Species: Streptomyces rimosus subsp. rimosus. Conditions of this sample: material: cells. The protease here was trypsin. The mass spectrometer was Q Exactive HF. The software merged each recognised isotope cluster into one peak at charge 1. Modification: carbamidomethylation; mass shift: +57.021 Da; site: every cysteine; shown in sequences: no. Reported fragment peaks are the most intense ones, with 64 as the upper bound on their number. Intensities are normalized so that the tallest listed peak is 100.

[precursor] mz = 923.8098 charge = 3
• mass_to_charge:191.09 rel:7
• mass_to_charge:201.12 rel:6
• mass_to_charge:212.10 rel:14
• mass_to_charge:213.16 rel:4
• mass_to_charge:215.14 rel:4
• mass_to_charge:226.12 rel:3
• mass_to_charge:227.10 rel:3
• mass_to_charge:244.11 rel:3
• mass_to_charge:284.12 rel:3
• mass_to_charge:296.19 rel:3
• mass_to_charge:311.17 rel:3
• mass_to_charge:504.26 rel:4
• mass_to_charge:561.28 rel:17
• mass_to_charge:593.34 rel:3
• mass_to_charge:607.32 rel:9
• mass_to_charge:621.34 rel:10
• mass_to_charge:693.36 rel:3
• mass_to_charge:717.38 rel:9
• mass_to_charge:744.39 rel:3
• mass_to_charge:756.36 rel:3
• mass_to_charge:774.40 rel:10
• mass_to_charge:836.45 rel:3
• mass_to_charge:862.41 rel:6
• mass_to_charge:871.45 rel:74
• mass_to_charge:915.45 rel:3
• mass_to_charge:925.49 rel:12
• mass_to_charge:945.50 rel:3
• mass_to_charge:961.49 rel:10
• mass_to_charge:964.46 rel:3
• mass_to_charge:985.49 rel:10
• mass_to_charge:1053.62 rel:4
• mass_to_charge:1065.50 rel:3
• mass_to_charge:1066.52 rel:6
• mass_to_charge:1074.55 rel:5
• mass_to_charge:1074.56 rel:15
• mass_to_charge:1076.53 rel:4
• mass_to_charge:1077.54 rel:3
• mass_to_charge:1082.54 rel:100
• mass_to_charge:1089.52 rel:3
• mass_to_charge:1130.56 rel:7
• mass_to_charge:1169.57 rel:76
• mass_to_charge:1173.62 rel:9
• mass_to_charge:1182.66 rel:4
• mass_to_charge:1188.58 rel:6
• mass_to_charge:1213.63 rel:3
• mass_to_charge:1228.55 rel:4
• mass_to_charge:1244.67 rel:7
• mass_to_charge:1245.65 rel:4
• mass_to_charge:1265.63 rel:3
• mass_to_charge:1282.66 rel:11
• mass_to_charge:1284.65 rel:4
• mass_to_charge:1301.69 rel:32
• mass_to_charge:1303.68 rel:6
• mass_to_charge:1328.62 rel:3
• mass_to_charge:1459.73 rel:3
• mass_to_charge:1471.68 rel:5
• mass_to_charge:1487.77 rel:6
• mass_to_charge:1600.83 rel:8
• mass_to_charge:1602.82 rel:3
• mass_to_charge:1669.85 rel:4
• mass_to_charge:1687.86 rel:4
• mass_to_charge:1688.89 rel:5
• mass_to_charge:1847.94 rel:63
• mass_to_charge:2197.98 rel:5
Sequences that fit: {"IVGDVHPGVAEVAGWLSPNPGGVGPMTR": "confident"}
Modifications: none; Calculated mass: 2768.4068 Da; Precursor error: +0.3 ppm; Explained intensity: 63%; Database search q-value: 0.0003; Taxon: Streptomyces rimosus; Residues the ladder does not order: I1-V2, G3-H6, P7-E11, G22-V23, P25-R28
Fragment ions: 201.12 [LS internal], 212.10 [PN internal], 213.16 [b2], 244.11 [GW internal], 311.17 [b6^2], 504.26 [y4], 561.28 [y5], 593.34 [a6], 621.34 [b6], 717.38 [y7], 744.39 [b15^2], 774.40 [y8], 871.45 [y9], 985.49 [y10], 1066.52 [y22-NH3^2], 1074.55 [b11], 1082.54 [y11], 1169.57 [y12], 1173.62 [b12], 1244.67 [b13], 1265.63 [y13-NH3], 1282.66 [y13], 1301.69 [b14], 1487.77 [b15]